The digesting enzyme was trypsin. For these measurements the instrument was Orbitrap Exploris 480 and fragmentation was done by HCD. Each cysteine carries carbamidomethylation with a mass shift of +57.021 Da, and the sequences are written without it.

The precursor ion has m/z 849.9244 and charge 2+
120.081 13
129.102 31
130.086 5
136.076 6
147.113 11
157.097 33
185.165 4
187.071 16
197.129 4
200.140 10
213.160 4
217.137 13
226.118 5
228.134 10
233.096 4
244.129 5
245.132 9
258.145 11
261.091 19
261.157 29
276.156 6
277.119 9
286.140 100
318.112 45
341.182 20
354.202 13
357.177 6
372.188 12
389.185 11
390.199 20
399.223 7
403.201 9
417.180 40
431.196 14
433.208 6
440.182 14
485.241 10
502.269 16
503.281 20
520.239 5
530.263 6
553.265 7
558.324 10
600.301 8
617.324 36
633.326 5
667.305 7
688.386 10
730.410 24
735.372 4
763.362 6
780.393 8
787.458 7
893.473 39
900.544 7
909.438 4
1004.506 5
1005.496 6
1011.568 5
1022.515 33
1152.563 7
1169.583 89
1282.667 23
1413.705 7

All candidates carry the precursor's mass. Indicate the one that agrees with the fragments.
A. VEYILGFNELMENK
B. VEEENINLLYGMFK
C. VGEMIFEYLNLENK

Choice C, VGEMIFEYLNLENK. Count the b and y ions that match: 4 for A, 1 for B and 15 for C.

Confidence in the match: 0.99
Peak labels: y1 147.11, y2 261.16, y3 390.20, y4 503.28, y5 617.32, y6 730.41, y7 893.47, y8 1022.52, y9 1169.58, y10 1282.67, y11 1413.71, b2 157.10, b3 286.14, b4 417.18, b5 530.26, y1-NH3 130.09, y2-NH3 244.13, y3-H2O 372.19, y5-NH3 600.30, y8-H2O 1004.51, y8-NH3 1005.50, y9-NH3 1152.56, y10-NH3^2+ 633.33, y12-NH3^2+ 763.36, a2 129.10, a3 258.15, a4 389.19, a5 502.27, int(GE) 187.07, int(LN-CO) 200.14, int(MI-CO) 217.14, int(LN) 228.13, int(EM-CO) 233.10, int(MI) 245.13, int(EM) 261.09, int(FE) 277.12, int(GEM) 318.11, int(NLE) 357.18, int(GEMI) 431.20, int(FEY) 440.18, int(EYLN) 520.24, int(IFEY) 553.27, immonium F 120.08, immonium Y 136.08